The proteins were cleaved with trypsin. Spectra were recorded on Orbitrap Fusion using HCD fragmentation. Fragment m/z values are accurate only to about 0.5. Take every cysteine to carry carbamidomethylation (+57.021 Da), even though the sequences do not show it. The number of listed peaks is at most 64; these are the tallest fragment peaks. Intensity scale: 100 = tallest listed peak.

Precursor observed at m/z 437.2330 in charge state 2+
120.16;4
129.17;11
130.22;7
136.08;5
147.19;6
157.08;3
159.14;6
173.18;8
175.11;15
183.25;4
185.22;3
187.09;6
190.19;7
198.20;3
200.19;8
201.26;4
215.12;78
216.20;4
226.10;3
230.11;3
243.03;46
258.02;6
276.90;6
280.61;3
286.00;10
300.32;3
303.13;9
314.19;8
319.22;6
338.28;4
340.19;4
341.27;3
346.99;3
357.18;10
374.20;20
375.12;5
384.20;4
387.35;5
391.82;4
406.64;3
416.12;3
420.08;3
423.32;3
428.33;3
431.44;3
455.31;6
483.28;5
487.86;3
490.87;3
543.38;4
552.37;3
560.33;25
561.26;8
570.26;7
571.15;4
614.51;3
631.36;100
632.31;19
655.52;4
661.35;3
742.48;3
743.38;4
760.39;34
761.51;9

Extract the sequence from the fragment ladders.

Given a precursor m/z of 437.2330 and a charge of 2+, the neutral mass equals 872.451 Da.

Starting from water plus a proton (19.018), the y series reads from the C-terminus:
y1 175.11: +156.09 = R
y2 303.13: +128.02 = K/Q
y3 374.20: +71.07 = A
y4 560.33: +186.13 = W
y5 631.36: +71.03 = A
y6 760.39: +129.03 = E
From the last y ion up to MH+: 113.07 = L/I

b ions read from the N-terminal end; the starting point is a proton (1.007):
b2 243.03: +242.02 = a gap, perhaps E + L/I, or K/Q + N
b3 314.19: +71.16 = A

The matched peptide is IEAWAQR, calculated mass 872.450 Da. Telling L from I or K from Q takes more than these masses.

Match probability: 99%
Explained peaks:
* 157.08 = y1-H2O+
* 159.14 = imm W
* 175.11 = y1+
* 215.12 = a2+
* 243.03 = b2+
* 303.13 = y2+
* 314.19 = b3+
* 357.18 = y3-NH3+
* 374.20 = y3+
* 375.12 = y3+ iso1
* 560.33 = y4+
* 561.26 = y4+ iso1
* 631.36 = y5+
* 632.31 = y5+ iso1
* 743.38 = y6-NH3+
* 760.39 = y6+
* 761.51 = y6+ iso1